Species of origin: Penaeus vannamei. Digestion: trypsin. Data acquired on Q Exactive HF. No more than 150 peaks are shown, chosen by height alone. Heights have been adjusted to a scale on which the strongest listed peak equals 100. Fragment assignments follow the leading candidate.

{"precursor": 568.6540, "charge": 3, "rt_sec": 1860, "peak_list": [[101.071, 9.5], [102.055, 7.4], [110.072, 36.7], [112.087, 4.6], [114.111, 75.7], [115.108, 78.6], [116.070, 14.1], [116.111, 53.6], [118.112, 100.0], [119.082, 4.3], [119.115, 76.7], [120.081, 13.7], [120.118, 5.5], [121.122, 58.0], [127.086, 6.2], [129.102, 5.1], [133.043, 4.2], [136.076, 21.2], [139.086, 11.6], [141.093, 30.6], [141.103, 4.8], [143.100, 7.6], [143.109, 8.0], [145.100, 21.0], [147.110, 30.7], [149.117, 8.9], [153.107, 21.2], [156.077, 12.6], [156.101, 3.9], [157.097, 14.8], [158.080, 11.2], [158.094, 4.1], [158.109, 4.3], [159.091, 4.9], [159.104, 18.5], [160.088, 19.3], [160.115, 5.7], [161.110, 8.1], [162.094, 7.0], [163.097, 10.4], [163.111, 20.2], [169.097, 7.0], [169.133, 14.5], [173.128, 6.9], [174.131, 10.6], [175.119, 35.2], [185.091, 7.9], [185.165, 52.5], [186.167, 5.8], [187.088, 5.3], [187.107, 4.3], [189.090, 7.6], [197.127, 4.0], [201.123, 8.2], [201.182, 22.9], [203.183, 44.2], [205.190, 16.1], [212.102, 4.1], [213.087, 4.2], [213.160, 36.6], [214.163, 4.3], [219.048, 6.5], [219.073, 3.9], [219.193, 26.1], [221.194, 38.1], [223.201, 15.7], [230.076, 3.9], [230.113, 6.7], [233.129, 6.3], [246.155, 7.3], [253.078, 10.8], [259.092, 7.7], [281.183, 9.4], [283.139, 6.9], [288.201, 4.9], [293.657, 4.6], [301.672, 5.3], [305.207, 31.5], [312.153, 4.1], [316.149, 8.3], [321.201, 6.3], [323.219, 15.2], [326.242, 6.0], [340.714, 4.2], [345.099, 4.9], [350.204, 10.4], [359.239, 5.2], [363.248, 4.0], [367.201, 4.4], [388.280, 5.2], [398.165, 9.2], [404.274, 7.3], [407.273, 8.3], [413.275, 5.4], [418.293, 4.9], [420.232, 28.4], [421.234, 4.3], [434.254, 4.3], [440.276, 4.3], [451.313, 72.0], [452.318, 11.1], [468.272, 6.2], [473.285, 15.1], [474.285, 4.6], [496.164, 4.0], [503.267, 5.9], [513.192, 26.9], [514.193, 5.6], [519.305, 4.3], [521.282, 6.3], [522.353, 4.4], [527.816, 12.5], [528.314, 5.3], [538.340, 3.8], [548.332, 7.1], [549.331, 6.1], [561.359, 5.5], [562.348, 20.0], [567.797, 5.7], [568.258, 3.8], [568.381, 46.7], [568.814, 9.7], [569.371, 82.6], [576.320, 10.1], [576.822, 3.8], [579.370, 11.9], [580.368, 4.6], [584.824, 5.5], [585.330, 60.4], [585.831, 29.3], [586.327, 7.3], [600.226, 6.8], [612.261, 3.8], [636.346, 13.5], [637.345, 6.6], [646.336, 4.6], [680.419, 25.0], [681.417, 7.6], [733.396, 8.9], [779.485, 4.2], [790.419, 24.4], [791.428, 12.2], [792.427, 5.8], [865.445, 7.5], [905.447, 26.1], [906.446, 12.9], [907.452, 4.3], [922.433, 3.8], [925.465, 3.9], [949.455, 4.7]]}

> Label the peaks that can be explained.
101.071 -> Imm-Q | 114.111 -> reporter ion | 115.108 -> reporter ion | 116.111 -> reporter ion | 118.112 -> reporter ion | 119.115 -> reporter ion | 120.118 -> reporter ion | 121.122 -> reporter ion | 185.165 -> a2 | 186.167 -> a2+i | 213.160 -> b2 | 214.163 -> b2+i | 326.242 -> b3 | 340.714 -> y3²⁺ | 413.275 -> b4 | 451.313 -> y1 | 452.318 -> y1+i | 561.359 -> y2-H2O | 562.348 -> y2-NH3 | 579.370 -> y2 | 580.368 -> y2+i | 646.336 -> y9²⁺ | 680.419 -> y3 | 681.417 -> y3+i | 779.485 -> y4 | 925.465 -> b9

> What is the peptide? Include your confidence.
VILSPANDDVTQK[iTRAQ8plex]
Reliability: almost certain, 99%
Not ruled out: -

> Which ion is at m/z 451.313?
You are looking at y1 at m/z 451.313, which corresponds to the last residue (K), charge 1+.

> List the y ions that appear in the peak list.
y1, y2, y3, y4 and y9.

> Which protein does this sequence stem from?
Peptidase M60 domain-containing protein (C7M84_018881, A0A3R7LZK3), residues 131 to 143; number of other genes with the same peptide: 1.

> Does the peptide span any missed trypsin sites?
None.